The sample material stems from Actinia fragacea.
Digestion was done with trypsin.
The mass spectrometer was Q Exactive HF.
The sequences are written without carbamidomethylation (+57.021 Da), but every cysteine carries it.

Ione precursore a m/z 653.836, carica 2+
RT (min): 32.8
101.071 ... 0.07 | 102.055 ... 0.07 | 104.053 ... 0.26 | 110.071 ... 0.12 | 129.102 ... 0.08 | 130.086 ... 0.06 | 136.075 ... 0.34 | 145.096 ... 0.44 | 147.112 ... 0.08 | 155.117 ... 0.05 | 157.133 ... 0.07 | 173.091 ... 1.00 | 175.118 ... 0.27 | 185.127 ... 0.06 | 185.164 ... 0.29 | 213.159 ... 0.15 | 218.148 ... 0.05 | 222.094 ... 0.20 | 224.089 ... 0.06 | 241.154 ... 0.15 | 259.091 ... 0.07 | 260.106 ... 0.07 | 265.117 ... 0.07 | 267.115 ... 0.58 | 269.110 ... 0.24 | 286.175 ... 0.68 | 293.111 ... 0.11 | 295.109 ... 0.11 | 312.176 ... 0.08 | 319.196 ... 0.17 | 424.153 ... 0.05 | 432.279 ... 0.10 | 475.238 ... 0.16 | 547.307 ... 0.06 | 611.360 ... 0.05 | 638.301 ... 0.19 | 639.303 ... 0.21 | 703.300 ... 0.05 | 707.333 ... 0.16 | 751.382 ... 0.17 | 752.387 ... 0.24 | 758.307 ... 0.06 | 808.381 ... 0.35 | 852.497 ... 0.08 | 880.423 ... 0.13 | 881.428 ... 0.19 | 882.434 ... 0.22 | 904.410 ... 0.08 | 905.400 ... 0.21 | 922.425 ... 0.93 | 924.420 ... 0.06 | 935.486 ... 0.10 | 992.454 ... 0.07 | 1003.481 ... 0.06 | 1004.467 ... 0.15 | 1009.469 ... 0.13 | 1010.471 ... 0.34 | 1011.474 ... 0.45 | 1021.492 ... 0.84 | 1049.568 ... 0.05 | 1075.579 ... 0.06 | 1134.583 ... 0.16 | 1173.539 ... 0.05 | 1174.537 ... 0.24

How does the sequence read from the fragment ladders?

The precursor is at m/z 653.836, its charge is 2+, and its neutral mass is 1305.657 Da.

y ladder from the C-terminus, baseline water + proton = 19.018:
y1 147.112: +128.094 = K
y2 218.148: +71.036 = A
y3 319.196: +101.048 = T
y4 432.279: +113.083 = L/I
y5 547.307: +115.028 = D
y6 707.333: +160.026 = C(+57.02)
y7 808.381: +101.048 = T
y8 922.425: +114.044 = N
y9 1021.492: +99.067 = V
y10 1134.583: +113.091 = L/I
What is left from the last y ion to MH+: 172.08 = possibly A + T (order not shown)

b ladder (N-terminus first), start = proton (1.007):
b2 173.091: +172.084 = possibly A + T (order not shown)
b3 286.175: +113.084 = L/I

So far the sequence reads [gap 172.084]LVNTCDLTAK, with masses in place of the unread parts. L stands for leucine or isoleucine, which have the same mass.

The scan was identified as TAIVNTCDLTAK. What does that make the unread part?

TA accounts for the 172.084 gap (calc. 172.085).
The whole peptide comes to 1305.660 Da, against 1305.657 measured.

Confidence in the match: 99%
Fragment ions: 147.112 -> y1, 218.148 -> y2, 319.196 -> y3, 432.279 -> y4, 547.307 -> y5, 707.333 -> y6, 808.381 -> y7, 922.425 -> y8, 1021.492 -> y9, 1134.583 -> y10, 173.091 -> b2, 286.175 -> b3, 129.102 -> y1-H2O, 130.086 -> y1-NH3, 904.410 -> y8-H2O, 905.400 -> y8-NH3, 1003.481 -> y9-H2O, 1004.467 -> y9-NH3, 145.096 -> a2, 157.133 -> int(AI-CO), 185.127 -> int(AI), 185.164 -> int(IV-CO), 213.159 -> int(IV)